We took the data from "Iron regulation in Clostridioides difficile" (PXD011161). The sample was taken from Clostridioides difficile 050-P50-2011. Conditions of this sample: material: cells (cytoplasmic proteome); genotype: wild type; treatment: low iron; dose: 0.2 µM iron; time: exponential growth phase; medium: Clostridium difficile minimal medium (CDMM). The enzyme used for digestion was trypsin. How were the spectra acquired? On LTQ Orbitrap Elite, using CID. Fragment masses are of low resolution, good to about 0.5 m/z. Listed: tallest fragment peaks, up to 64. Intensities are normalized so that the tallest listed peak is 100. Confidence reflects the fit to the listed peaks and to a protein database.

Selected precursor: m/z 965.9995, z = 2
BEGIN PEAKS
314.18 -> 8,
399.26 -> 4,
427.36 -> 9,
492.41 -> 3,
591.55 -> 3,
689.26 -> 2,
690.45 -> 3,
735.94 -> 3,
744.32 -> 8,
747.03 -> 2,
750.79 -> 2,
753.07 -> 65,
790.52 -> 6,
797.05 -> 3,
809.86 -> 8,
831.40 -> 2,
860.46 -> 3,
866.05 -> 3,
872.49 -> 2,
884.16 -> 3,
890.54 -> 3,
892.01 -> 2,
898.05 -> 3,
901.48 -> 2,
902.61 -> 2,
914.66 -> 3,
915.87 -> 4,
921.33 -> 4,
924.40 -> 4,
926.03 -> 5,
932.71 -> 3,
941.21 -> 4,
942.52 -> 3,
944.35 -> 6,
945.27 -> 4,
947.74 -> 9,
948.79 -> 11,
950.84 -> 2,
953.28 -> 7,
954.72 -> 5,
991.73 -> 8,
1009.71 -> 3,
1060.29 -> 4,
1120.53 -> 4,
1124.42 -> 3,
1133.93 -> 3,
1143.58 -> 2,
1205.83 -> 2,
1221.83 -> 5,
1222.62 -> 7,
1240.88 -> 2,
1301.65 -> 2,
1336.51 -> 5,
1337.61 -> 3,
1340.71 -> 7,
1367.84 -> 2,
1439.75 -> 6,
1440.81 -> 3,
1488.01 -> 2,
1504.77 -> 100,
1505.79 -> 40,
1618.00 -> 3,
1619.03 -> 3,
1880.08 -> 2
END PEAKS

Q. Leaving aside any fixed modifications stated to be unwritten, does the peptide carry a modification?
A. No, nothing to report.

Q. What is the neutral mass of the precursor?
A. It is 1929.984 Da, since (m/z − 1.00728) × 2 gives that value.

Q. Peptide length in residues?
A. Peptide length = 18 residues.

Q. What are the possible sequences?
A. AEIIPADTETSLVVEESK
Reliability: 0.99
Close rivals: nothing close

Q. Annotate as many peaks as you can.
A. 314.18: b3, 399.26: a4, 427.36: b4, 492.41: y4, 690.45: y6, 744.32: y14-H2O^2+ or y14-NH3^2+, 753.07: y14^2+, 809.86: y15^2+, 866.05: y16^2+, 872.49: y8-H2O, 890.54: y8, 991.73: y9, 1120.53: y10, 1221.83: y11, 1340.71: b13, 1439.75: b14, 1440.81: b14 M+1, 1504.77: y14, 1505.79: y14 M+1, 1618.00: y15, 1619.03: y15 M+1

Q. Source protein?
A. Collagen-binding adhesin CbpA (cbpA, A0A9X8RI10), residues 732 to 749; the same sequence is also encoded elsewhere (other genes: 3).